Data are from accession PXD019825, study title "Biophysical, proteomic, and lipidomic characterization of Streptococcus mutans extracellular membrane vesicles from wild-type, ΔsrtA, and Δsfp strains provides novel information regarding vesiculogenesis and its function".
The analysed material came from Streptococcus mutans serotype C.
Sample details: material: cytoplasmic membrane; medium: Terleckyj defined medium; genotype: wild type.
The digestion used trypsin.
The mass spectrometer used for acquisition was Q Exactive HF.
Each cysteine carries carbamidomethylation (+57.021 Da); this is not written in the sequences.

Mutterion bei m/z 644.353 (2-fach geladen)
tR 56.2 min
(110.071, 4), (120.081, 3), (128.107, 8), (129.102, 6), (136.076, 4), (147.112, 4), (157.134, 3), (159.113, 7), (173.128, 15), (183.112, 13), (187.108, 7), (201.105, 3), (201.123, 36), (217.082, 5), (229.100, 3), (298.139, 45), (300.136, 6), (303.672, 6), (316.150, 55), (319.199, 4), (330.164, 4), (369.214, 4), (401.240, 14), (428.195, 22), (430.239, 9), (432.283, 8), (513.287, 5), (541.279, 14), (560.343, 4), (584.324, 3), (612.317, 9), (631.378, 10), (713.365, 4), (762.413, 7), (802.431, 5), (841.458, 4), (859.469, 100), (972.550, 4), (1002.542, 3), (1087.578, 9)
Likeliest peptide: VTDIPMAQIATK (prob. 99%)
Modifications: none | Theoretical neutral mass: 1286.6904 Da | Explained intensity: 83% | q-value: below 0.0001 | From protein: Carbamoyl phosphate synthase large chain (carB, Q8DUP3) | Protein positions: 847-858 | Measured neutral mass: 1286.691 Da
Peak annotations:
(110.071, 4) unassigned, (120.081, 3) unassigned, (128.107, 8) unassigned, (129.102, 6) y1-H2O, (136.076, 4) unassigned, (147.112, 4) y1, (157.134, 3) unassigned, (159.113, 7) unassigned, (173.128, 15) a2, (183.112, 13) b2-H2O, (187.108, 7) unassigned, (201.105, 3) int. PM-CO, (201.123, 36) b2, (217.082, 5) int. TD, (229.100, 3) int. PM, (298.139, 45) b3-H2O, (300.136, 6) int. PMA, (303.672, 6) unassigned, (316.150, 55) b3, (319.199, 4) y3, (330.164, 4) int. TDI, (369.214, 4) unassigned, (401.240, 14) unassigned, (428.195, 22) int. PMAQ, (430.239, 9) y8++, (432.283, 8) y4, (513.287, 5) unassigned, (541.279, 14) int. PMAQI, (560.343, 4) y5, (584.324, 3) unassigned, (612.317, 9) int. PMAQIA, (631.378, 10) y6, (713.365, 4) unassigned, (762.413, 7) y7, (802.431, 5) unassigned, (841.458, 4) y8-H2O, (859.469, 100) y8, (972.550, 4) y9, (1002.542, 3) unassigned, (1087.578, 9) y10